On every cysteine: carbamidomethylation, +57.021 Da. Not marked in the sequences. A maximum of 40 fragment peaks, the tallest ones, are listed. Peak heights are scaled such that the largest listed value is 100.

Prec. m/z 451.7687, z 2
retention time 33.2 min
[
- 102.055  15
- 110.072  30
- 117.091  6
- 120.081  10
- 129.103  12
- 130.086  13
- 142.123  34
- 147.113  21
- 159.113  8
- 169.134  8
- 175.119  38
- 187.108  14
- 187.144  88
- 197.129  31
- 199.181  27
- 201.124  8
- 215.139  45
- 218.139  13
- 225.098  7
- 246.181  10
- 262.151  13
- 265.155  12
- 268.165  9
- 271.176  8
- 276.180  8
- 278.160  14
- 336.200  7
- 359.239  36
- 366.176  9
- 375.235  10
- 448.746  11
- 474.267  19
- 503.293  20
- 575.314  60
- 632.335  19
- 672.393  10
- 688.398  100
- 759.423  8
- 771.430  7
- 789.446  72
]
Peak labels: y1 at 175.12, y3 at 359.24, y4 at 474.27, y5 at 575.31, y6 at 688.40, y7 at 789.45, b2 at 215.14, y2-NH3 at 271.18, y7-H2O at 771.43, b2-H2O at 197.13, a2 at 187.14
Likeliest peptide: ITLTDAIR
Match probability: 0.99
PTMs: none | Elemental formula: C39H71N11O13 | Calculated monoisotopic mass: 901.5233 Da | Cleavages seen: 6 of 7 | Neutral mass: 901.523 Da

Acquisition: The proteins underwent trypsin digestion. Fragmentation was carried out by HCD, with Q Exactive HF as the instrument.